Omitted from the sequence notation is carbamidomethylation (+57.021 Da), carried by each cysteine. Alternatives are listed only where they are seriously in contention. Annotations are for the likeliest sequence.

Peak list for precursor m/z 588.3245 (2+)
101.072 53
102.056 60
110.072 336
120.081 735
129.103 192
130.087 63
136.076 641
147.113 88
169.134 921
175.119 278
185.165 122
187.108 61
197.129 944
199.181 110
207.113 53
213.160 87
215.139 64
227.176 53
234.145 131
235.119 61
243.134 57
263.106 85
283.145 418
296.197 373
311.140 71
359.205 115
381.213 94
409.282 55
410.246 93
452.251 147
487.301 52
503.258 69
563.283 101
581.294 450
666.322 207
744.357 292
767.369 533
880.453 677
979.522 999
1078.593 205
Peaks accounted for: 175.119 [y1 +R]; 503.258 [y4 +QAE]; 666.322 [y5 +Y]; 767.369 [y6 +T]; 880.453 [y7 +L]; 979.522 [y8 +V]; 1078.593 [y9 +V]; 197.129 [b2 +PV]; 296.197 [b3 +V]; 409.282 [b4 +L]; 169.134 [a2]; 185.165 [internal VL-CO]; 213.160 [internal VL]; 215.139 [internal LT]; 101.072 [Q immonium]; 102.056 [E immonium]; 136.076 [Y immonium]
Peptide call: PVVLTYQAER
Probability: 99%
Also possible: none
Formula: C53H86N14O16
Theoretical neutral mass: 1174.6346 Da
Error: -0.1 ppm
Explained intensity: 62%
Cleavages seen: 7 of 9
Protein: CCR4-NOT transcription complex subunit 1 (CNOT1, A5YKK6)
Location: 1543-1552
Taxon: Homo sapiens
Observed mass: 1174.634 Da
Order not fixed by the main ion series: Q7-E9

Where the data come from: The sample was sourced from Homo sapiens. Experimental condition: material: bladder tissue; method: LC-MS/MS, Q Exactive HF. The data were collected using HCD fragmentation.